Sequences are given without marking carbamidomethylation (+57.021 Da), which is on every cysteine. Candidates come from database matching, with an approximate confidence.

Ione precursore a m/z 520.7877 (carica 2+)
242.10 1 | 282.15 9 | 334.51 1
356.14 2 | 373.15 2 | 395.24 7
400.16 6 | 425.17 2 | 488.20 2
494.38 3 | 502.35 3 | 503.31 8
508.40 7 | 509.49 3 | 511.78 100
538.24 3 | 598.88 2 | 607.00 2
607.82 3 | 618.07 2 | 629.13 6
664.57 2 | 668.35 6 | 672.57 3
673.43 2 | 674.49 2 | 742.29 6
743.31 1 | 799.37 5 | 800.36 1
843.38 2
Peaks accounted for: 511.78 = precursor-H2O^2+, 282.15 = y2, 395.24 = y3, 508.40 = y4, 668.35 = y5, 742.29 = b6-NH3, 400.16 = y6^2+, 799.37 = y6, 509.49 = y4 isotope, 373.15 = b3, 843.38 = b7-NH3, 356.14 = b3-NH3, 242.10 = b2, 743.31 = b6-NH3 isotope, 800.36 = y6 isotope
Interpretation: QLMCLLTR(+6.02) (confidence 0.99)
Modified residues: a heavy SILAC label on R8
Chemical formula: C37[13C]6H79N13O12S2
Precursor error: -0.5 ppm
Share of listed intensity explained: 77%
Bonds covered: 5 of 7
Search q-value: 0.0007
Source protein: E3 ubiquitin-protein ligase UBR4 (UBR4, Q5T4S7)
Protein positions: 3927-3934
Protein's organism: Homo sapiens
Neutral mass: 1039.561 Da
Residues the ladder does not order: Q1-L2, T7-R8

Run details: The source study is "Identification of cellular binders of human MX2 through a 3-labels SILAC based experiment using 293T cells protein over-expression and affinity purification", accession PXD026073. Species sampled: Homo sapiens. Recorded for this sample: strain: 293T; material: cell lysate; extract: streptavidin affinity purification. Digestion was done with trypsin. The data come from LTQ Orbitrap Velos. Fragments were measured at unit resolution, so match them within 0.5 m/z.